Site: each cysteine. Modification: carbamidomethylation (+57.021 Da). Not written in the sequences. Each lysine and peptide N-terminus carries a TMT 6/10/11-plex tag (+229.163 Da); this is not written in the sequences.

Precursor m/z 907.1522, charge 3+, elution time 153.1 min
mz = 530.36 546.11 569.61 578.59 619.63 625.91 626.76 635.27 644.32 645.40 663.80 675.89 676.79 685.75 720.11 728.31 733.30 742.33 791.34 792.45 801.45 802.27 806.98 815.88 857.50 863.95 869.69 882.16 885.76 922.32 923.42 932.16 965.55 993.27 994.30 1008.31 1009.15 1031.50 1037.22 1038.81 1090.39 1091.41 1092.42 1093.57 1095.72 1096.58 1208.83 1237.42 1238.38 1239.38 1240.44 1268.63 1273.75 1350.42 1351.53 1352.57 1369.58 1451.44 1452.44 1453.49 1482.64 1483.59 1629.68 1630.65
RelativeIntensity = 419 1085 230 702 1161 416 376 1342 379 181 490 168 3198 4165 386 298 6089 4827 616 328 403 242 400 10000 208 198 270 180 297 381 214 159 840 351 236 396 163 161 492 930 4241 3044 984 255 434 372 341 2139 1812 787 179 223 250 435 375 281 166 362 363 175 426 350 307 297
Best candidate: GRPIVSASASLTIFPAMFNPEER
Posterior probability: 99%
Other contenders: none
Chemical formula: C119[13C]4H196N31[15N]O35S
Calculated monoisotopic mass: 2718.4366 Da
Mass error: -0.7 ppm
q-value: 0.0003
Taxon: Homo sapiens
Observed mass: 2718.435 Da
Residues whose order the peaks leave open: G1-L11, P20-R23
Fragment ions:
- y5, 644.32
- y6, 791.34
- y7, 922.32
- y8, 993.27
- y9, 1090.39
- y9²⁺, 546.11
- y10, 1237.42
- y10²⁺, 619.63
- y11, 1350.42
- y12, 1451.44
- b11, 1268.63
- b12²⁺, 685.75
- b13, 1482.64
- b13²⁺, 742.33
- b14, 1629.68
- b14²⁺, 815.88
- b18²⁺, 1038.81
- b19²⁺, 1095.72
- b4-H2O or b11²⁺, 635.27
- b12-H2O²⁺ or b12-NH3²⁺, 676.79
- b13-H2O²⁺ or b13-NH3²⁺, 733.30
- y5+i, 645.40
- y6+i, 792.45
- y7+i, 923.42
- y8+i, 994.30
- y9+i, 1091.41
- y10+i, 1238.38
- y11+i, 1351.53
- y12+i, 1452.44
- b13+i, 1483.59
- b14+i, 1630.65

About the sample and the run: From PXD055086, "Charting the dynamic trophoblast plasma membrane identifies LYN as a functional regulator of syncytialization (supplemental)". The sample was sourced from Homo sapiens. Conditions of this sample: extract: streptavidin enrichment of proximity-biotinylated plasma membrane proteins. For digestion, trypsin was used. MS instrument: Orbitrap Fusion Lumos | fragmentation: CID. Fragment tolerance: 0.5 m/z.